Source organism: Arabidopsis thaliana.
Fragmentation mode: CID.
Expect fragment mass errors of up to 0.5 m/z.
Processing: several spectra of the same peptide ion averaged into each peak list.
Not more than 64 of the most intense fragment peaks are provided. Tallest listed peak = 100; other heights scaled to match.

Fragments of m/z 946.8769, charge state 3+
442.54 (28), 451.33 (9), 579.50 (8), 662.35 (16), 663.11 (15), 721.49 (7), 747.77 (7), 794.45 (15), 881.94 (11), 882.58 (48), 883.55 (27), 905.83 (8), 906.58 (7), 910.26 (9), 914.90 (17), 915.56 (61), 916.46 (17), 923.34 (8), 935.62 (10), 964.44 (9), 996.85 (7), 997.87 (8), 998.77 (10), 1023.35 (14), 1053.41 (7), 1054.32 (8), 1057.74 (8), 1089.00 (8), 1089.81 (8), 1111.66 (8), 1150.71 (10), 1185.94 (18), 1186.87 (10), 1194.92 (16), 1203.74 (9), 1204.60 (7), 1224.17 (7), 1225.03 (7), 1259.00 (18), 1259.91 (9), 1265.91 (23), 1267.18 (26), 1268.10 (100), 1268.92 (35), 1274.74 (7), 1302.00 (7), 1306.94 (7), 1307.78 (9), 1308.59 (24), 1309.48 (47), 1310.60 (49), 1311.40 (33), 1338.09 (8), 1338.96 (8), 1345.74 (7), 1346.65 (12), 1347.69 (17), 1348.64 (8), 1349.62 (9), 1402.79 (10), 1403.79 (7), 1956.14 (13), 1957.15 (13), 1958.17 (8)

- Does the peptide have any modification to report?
  Yes, specifically an iTRAQ 8-plex tag on the N-terminus, carbamidomethylation on C8, an iTRAQ 8-plex tag on K17 and an iTRAQ 8-plex tag on K18.

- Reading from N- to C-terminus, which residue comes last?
  K, lysine.

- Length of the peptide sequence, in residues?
  Residues: 18.

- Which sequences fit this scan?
  (itraq8)-STTTVGLC(cam)QALGAYLDK(itraq8)K(itraq8) (prob. 99%)

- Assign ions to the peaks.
  442.54	y2^2+
451.33	y1
662.35	b10^2+
747.77	b12^2+
794.45	b5
964.44	b7
998.77	y3
1023.35	y13^2+
1111.66	y4
1185.94	b17-H2O^2+
1194.92	b17^2+
1224.17	y17^2+
1274.74	y5
1345.74	y6
1402.79	y7
1403.79	y7 isotope
1956.14	b16
1957.15	b16 isotope

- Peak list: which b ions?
  b5, b7, b10, b12, b16 and b17.